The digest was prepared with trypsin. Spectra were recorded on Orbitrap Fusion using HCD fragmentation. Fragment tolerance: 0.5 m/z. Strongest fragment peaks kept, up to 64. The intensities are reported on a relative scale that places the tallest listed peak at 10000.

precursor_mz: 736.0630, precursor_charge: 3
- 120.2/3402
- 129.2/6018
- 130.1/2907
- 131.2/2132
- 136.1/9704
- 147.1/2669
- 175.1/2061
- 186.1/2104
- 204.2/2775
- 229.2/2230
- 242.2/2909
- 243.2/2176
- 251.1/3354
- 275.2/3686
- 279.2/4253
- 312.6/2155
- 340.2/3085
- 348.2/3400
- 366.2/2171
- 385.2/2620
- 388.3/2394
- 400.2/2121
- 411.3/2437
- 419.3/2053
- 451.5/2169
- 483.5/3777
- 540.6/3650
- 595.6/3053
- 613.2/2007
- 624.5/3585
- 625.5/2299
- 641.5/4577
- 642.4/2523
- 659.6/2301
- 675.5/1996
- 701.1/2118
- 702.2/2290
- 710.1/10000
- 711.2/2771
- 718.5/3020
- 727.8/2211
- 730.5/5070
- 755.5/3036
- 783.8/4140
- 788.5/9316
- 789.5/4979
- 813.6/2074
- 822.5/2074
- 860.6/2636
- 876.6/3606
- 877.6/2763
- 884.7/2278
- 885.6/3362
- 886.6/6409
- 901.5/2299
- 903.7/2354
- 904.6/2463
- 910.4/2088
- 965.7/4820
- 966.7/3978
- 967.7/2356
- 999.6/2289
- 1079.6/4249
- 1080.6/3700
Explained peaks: 147.1 [y1+ +K], 204.2 [y2+ +G], 275.2 [y3+ +A], 388.3 [y4+ +I], 624.5 [y6+ +HV], 755.5 [y7+ +M], 965.7 [y9+ +PL], 483.5 [y9++], 1079.6 [y11+ +GG], 540.6 [y11++], 710.1 [y15++], 783.8 [y16++ +F], 242.2 [b2+ +KL], 641.5 [b6+], 788.5 [b7+ +F], 885.6 [b8+ +P], 999.6 [b10+ +GG], 860.6 [b17++], 910.4 [b18++ +V], 129.2 [y1-H2O+], 730.5 [parent-H2O+++], 120.2 [imm F], 642.4 [b6+ iso1], 789.5 [b7+ iso1], 1080.6 [y11+ iso1]
Best candidate: KLNS[Formyl]AVFPGGQGGPLMHVIAGK, probability 80%
Observed mass: 2205.167 Da